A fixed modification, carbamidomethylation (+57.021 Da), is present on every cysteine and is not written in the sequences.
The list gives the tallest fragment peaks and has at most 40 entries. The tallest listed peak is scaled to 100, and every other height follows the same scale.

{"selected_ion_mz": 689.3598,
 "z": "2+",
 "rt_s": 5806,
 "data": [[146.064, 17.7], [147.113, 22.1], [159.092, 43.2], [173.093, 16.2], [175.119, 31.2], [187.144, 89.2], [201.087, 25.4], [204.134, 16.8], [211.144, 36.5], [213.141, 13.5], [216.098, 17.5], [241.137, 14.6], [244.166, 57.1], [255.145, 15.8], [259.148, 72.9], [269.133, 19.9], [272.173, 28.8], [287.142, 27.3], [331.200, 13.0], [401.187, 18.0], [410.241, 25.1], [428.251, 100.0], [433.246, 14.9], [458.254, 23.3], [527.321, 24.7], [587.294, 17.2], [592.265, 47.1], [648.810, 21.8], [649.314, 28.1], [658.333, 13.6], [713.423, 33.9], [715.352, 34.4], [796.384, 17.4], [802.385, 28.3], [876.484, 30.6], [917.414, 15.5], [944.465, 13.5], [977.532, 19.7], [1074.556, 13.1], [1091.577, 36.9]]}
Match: [Acetyl]-IMNTYSVVPSPK
Confidence: moderate
Measured neutral mass: 1376.705 Da
Peak assignments: {"428.251": "y4", "259.148": "a2", "244.166": "y2", "1091.577": "y10", "713.423": "y7", "876.484": "y8", "287.142": "b2", "410.241": "y4-H2O", "527.321": "y5", "147.113": "y1", "269.133": "b2-H2O", "977.532": "y9", "401.187": "b3", "216.098": "internal NT", "1074.556": "y10-NH3", "331.200": "y3"}

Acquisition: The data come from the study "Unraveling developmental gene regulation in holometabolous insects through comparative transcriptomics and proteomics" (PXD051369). Sample species: Bombyx mori. Recorded for this sample: material: whole animal; time: egg, freshly laid (white); stage: egg. The sample was digested using trypsin. Instrument and fragmentation method: Orbitrap Exploris 480, HCD.